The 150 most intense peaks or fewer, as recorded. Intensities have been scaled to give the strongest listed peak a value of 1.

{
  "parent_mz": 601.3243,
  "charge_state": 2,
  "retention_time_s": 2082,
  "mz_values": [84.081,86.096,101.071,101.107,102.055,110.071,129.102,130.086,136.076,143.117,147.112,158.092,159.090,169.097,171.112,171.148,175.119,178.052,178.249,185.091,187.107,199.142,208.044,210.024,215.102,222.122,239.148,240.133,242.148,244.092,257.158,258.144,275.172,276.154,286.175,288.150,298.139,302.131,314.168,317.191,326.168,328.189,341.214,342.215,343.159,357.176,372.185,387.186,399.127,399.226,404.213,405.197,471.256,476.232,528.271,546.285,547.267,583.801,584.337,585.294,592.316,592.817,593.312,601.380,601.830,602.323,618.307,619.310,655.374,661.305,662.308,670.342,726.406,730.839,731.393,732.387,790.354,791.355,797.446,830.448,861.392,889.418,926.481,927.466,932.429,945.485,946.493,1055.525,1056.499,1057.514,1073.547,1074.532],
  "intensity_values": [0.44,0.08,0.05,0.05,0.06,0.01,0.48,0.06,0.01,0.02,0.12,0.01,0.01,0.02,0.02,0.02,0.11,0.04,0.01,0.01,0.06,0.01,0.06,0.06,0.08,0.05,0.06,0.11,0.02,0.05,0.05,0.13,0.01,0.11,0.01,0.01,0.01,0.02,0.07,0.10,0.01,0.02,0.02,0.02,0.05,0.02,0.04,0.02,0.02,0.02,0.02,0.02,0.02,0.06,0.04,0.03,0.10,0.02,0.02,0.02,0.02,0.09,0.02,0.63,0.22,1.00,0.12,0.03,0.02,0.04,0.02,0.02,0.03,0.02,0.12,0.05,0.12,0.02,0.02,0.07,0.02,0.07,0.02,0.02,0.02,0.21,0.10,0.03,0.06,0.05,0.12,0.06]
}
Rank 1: KQDVLAAAEEK [very strong]
Mods: none; Theoretical neutral mass: 1200.6350 Da; Error: -0.8 ppm; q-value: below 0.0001; Protein match: Dihydrolipoamide acetyltransferase component of pyruvate dehydrogenase complex (RAM_11045, A0A9R0NU52); Protein's organism: Amycolatopsis mediterranei; Order taken from the database: none
Fragment ions: 147.112 y1; 276.154 y2; 405.197 y3; 476.232 y4; 547.267 y5; 618.307 y6; 731.393 y7; 830.448 y8; 945.485 y9; 1073.547 y10; 257.158 b2; 372.185 b3; 471.256 b4; 584.337 b5; 655.374 b6; 328.189 b6++; 726.406 b7; 797.446 b8; 399.226 b8++; 926.481 b9; 1055.525 b10; 528.271 b10++; 129.102 y1-H2O; 130.086 y1-NH3; 258.144 y2-H2O; 387.186 y3-H2O; 927.466 y9-H2O; 1056.499 y10-NH3; 239.148 b2-H2O; 240.133 b2-NH3; 101.107 a1; 592.316 parent-H2O++; 592.817 parent-NH3++; 187.107 int. DV-CO; 215.102 int. DV; 244.092 int. QD; 343.159 int. QDV; 84.081 Imm-K-NH3; 86.096 Imm-L/I; 101.071 Imm-Q; 102.055 Imm-E; 619.310 y6 13C; 946.493 y9 13C

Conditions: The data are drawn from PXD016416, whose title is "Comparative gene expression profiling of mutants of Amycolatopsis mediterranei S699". organism=Amycolatopsis mediterranei S699. Sample conditions: material: cells. Enzyme: trypsin. Instrument used: Q Exactive.